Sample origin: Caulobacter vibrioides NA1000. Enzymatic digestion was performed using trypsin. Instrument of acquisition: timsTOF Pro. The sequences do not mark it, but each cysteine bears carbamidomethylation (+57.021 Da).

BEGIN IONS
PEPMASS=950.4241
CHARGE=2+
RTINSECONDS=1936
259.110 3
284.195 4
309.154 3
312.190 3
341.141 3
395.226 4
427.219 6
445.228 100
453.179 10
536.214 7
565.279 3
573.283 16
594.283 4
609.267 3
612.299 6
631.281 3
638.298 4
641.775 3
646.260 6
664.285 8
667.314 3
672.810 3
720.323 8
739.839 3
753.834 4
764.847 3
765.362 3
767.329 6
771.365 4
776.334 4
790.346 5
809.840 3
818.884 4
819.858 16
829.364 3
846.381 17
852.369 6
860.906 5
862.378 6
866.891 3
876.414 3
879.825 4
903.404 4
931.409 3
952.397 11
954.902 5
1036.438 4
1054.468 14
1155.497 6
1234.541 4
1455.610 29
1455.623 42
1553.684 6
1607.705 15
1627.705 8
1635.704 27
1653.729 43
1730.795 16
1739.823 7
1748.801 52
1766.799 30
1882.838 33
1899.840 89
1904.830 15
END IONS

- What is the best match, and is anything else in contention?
  GYMTTIHSYTGDQPTLD, 0.99

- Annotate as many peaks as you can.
  445.228 (y4+); 1899.840 (prec+); 1748.801 (b16-H2O+); 1653.729 (b15+); 1455.623 (b13+); 1766.799 (b16+); 1635.704 (b15-H2O+); 846.381 (y8+); 573.283 (y5+); 1054.468 (b9+); 453.179 (b4+); 664.285 (b12++); 536.214 (b5-H2O+); 1155.497 (b10+); 427.219 (y4-H2O+); 1036.438 (b9-H2O+); 667.314 (b6+); 829.364 (y8-NH3+); 312.190 (internal-PTL)